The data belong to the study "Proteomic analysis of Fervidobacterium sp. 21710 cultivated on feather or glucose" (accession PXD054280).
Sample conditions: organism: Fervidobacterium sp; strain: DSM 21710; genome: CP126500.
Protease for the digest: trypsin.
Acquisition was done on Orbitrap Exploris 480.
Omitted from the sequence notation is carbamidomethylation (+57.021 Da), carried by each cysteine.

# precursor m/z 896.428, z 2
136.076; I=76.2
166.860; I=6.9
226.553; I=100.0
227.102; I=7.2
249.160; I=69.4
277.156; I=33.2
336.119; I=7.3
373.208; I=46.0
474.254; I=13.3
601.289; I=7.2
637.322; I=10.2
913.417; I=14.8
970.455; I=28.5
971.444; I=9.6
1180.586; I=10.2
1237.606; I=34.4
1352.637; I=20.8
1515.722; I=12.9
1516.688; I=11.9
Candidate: IYYDGPLGFEYTPEK
Probability: 0.99
Lower-ranked matches: -
Calculated mass: 1790.8403 Da
Source protein: pullulanase (pulA, Q9XDB5)
Position in protein: 227-241
Precursor neutral mass: 1790.841 Da
Order not shown by the fragments: I1-Y2, P6-L7, F9-E10, E14-K15
Ion assignments: imm(Y) 136.076, a2+ 249.160, y3+ 373.208, y11+ 1237.606, b2+ 277.156, y8+ 970.455, y12+ 1352.637, y7+ 913.417, y4+ 474.254, y13+ 1515.722, b13+ 1516.688, y10+ 1180.586, y5+ 637.322, int YDG 336.119, int PE 227.102